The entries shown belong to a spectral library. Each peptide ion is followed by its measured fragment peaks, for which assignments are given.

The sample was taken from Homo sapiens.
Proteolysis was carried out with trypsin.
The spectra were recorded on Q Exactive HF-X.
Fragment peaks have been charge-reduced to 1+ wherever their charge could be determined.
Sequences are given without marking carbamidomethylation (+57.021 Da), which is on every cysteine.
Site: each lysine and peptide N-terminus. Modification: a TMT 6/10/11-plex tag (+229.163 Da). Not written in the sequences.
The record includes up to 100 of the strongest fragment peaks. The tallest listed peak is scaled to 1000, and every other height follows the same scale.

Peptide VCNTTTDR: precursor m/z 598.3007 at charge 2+
```text
peak(110.071, 14)
peak(112.087, 54) [immonium R-NH3]
peak(116.071, 21)
peak(133.043, 12) [immonium C(cam)]
peak(157.109, 14) [y1-H2O]
peak(158.093, 48) [y1-NH3]
peak(175.119, 386) [y1]
peak(214.598, 61)
peak(217.082, 18)
peak(218.150, 11)
peak(230.170, 211) [cleaved tag]
peak(232.141, 30)
peak(248.181, 14)
peak(255.109, 12)
peak(273.119, 33) [y2-NH3]
peak(301.243, 71) [a1]
peak(304.027, 10)
peak(329.239, 64) [b1]
peak(329.681, 12)
peak(343.680, 12)
peak(374.167, 22) [y3-NH3]
peak(391.194, 13) [y3]
peak(394.203, 11)
peak(489.270, 36) [b2]
peak(492.242, 12) [y4]
peak(552.797, 13)
peak(589.296, 26) [precursor-H2O 2+]
peak(589.787, 21) [precursor-NH3 2+]
peak(593.289, 12) [y5]
peak(603.314, 57) [b3]
peak(676.366, 15) [a4]
peak(704.362, 42) [b4]
peak(707.331, 20) [y6]
peak(719.396, 16)
peak(787.389, 12)
peak(805.410, 37) [b5]
peak(867.364, 111) [y7]
peak(906.454, 19) [b6]
peak(966.432, 26)
peak(993.441, 29)
peak(997.450, 10)
peak(1020.446, 12)
peak(1021.485, 88) [b7]
peak(1023.455, 23)
peak(1037.466, 196)
peak(1040.474, 271)
peak(1131.597, 139)
peak(1151.569, 78)
peak(1195.594, 1000) [precursor]
```
Confidence: confident, 99%

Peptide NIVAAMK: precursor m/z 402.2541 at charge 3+
```text
peak(101.071, 16)
peak(104.053, 44) [immonium M]
peak(110.071, 11)
peak(115.086, 15)
peak(119.049, 36)
peak(136.076, 430)
peak(171.620, 111)
peak(173.150, 26)
peak(175.090, 18)
peak(176.160, 16)
peak(183.149, 121)
peak(185.138, 95)
peak(187.108, 20)
peak(199.150, 27)
peak(199.652, 524)
peak(201.123, 39)
peak(211.144, 146)
peak(213.767, 39)
peak(215.155, 19)
peak(226.647, 12)
peak(227.066, 11)
peak(228.171, 15)
peak(230.170, 242) [cleaved tag]
peak(242.150, 11) [internal VAA]
peak(244.093, 40)
peak(248.180, 18)
peak(255.693, 12)
peak(270.173, 16)
peak(289.207, 25)
peak(306.217, 29)
peak(316.218, 22) [a1]
peak(317.202, 56)
peak(324.228, 40)
peak(330.233, 30)
peak(339.202, 89)
peak(341.255, 27)
peak(344.213, 245) [b1]
peak(357.177, 37)
peak(376.275, 1000) [y1]
peak(398.296, 65)
peak(426.291, 61)
peak(429.302, 123) [a2]
peak(437.202, 21)
peak(452.286, 51)
peak(454.229, 209)
peak(457.297, 355) [b2]
peak(489.360, 108)
peak(507.316, 142) [y2]
peak(511.381, 320)
peak(525.303, 53)
peak(528.370, 14) [a3]
peak(539.339, 384) [b3-NH3]
peak(556.366, 128) [b3]
peak(567.314, 141)
peak(578.353, 65) [y3]
peak(586.374, 11)
peak(604.387, 157)
peak(627.402, 93) [b4]
peak(638.383, 17)
peak(649.390, 83) [y4]
peak(654.403, 173)
peak(698.439, 17) [b5]
peak(803.429, 17)
peak(1073.495, 20)
```
Confidence: confident, 99%

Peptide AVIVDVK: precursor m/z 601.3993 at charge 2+
```text
peak(101.071, 70)
peak(102.055, 57)
peak(110.071, 218)
peak(112.087, 38)
peak(115.086, 21)
peak(115.131, 22)
peak(116.071, 29)
peak(120.081, 119)
peak(133.043, 22)
peak(136.076, 218)
peak(155.126, 21)
peak(156.123, 24)
peak(157.133, 36)
peak(158.092, 63)
peak(159.076, 29)
peak(159.092, 47)
peak(173.128, 21)
peak(173.150, 70)
peak(174.076, 45)
peak(175.119, 440)
peak(175.156, 28)
peak(176.160, 55)
peak(186.153, 74)
peak(187.108, 20)
peak(188.160, 58)
peak(197.128, 22)
peak(201.087, 46)
peak(201.123, 21)
peak(229.118, 23)
peak(229.167, 67)
peak(230.170, 1000) [cleaved tag]
peak(232.140, 39)
peak(238.082, 40)
peak(244.093, 27)
peak(248.181, 74)
peak(271.177, 45)
peak(273.212, 124) [a1]
peak(288.203, 39)
peak(290.195, 58)
peak(300.205, 40)
peak(301.207, 287) [b1]
peak(313.244, 27)
peak(329.238, 48)
peak(330.130, 30)
peak(330.270, 27)
peak(344.213, 78)
peak(358.229, 22)
peak(360.216, 25)
peak(372.281, 67) [a2]
peak(372.760, 32)
peak(376.276, 396) [y1]
peak(400.277, 244) [b2]
peak(414.292, 35)
peak(421.242, 104)
peak(429.755, 43)
peak(432.229, 34)
peak(442.324, 47)
peak(457.298, 52)
peak(473.329, 63)
peak(475.344, 292) [y2]
peak(485.272, 43)
peak(488.273, 65)
peak(500.813, 51)
peak(513.360, 159) [b3]
peak(527.375, 55)
peak(530.331, 51)
peak(539.340, 43)
peak(546.345, 25)
peak(551.831, 30)
peak(572.360, 32) [y3-H2O]
peak(573.360, 74)
peak(579.382, 30)
peak(590.371, 74) [y3]
peak(604.328, 22)
peak(612.428, 74) [b4]
peak(659.431, 22)
peak(672.388, 61)
peak(689.442, 107) [y4]
peak(706.319, 23)
peak(709.384, 55)
peak(727.456, 188) [b5]
peak(729.435, 31)
peak(745.374, 23)
peak(752.414, 23)
peak(773.438, 43)
peak(801.432, 174)
peak(802.522, 86) [y5]
peak(901.594, 39) [y6]
peak(908.435, 26)
peak(914.514, 67)
peak(972.548, 26)
peak(972.628, 26)
peak(979.549, 23)
peak(1043.582, 178)
peak(1045.669, 266)
peak(1047.597, 171)
peak(1137.681, 113)
peak(1201.791, 681) [precursor]
peak(1645.899, 238)
peak(1647.008, 24)
```
Confidence: confident, 99%

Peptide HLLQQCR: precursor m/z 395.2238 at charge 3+
```text
peak(101.071, 81) [immonium Q]
peak(102.055, 19)
peak(110.071, 244) [immonium H]
peak(112.087, 53) [immonium R-NH3]
peak(115.086, 28)
peak(116.071, 37)
peak(120.081, 120)
peak(133.043, 36) [immonium C(cam)]
peak(136.076, 30)
peak(139.086, 35)
peak(143.082, 14)
peak(146.092, 18)
peak(147.113, 16)
peak(148.043, 20)
peak(155.081, 33)
peak(155.117, 14)
peak(156.077, 14)
peak(158.092, 109) [y1-NH3]
peak(159.113, 27)
peak(167.081, 326)
peak(170.121, 144)
peak(173.150, 64)
peak(175.119, 263) [y1]
peak(175.156, 26)
peak(176.038, 16)
peak(176.160, 46)
peak(178.050, 48)
peak(184.118, 84) [b1 2+]
peak(186.153, 18)
peak(187.108, 15)
peak(188.160, 18)
peak(195.076, 227)
peak(199.180, 22)
peak(203.060, 15)
peak(207.113, 18)
peak(213.433, 99)
peak(230.170, 516) [cleaved tag]
peak(231.080, 23)
peak(234.124, 32)
peak(234.145, 27)
peak(234.168, 14)
peak(237.168, 34)
peak(239.114, 29)
peak(240.098, 29)
peak(240.660, 21) [b2 2+]
peak(242.150, 18)
peak(244.075, 13)
peak(248.166, 14)
peak(248.180, 34)
peak(257.171, 111)
peak(259.074, 144)
peak(265.679, 208)
peak(283.205, 46)
peak(317.202, 14)
peak(318.123, 95) [y2-NH3]
peak(322.202, 26)
peak(329.239, 25)
peak(335.149, 76) [y2]
peak(339.234, 175) [a1]
peak(343.252, 27)
peak(363.215, 45)
peak(363.727, 26)
peak(367.229, 1000) [b1]
peak(374.224, 21)
peak(374.261, 32)
peak(376.276, 372)
peak(400.128, 19)
peak(428.171, 32)
peak(433.297, 834)
peak(442.323, 20)
peak(446.181, 55) [y3-NH3]
peak(452.318, 60) [a2]
peak(458.281, 25)
peak(459.285, 29)
peak(463.208, 152) [y3]
peak(471.313, 25)
peak(473.329, 33)
peak(480.313, 426) [b2]
peak(513.336, 44)
peak(516.299, 19)
peak(528.335, 29)
peak(530.350, 261)
peak(531.353, 790)
peak(556.230, 29)
peak(557.212, 31)
peak(557.349, 62)
peak(573.256, 67) [y4-H2O]
peak(574.239, 230) [y4-NH3]
peak(591.266, 305) [y4]
peak(593.397, 67) [b3]
peak(615.373, 16)
peak(632.357, 23)
peak(633.362, 98)
peak(669.313, 24)
peak(687.324, 18) [y5-NH3]
peak(704.351, 80) [y5]
peak(789.486, 385)
peak(900.566, 27)
peak(1027.652, 40)
peak(1183.781, 53)
```
Confidence: confident, 99%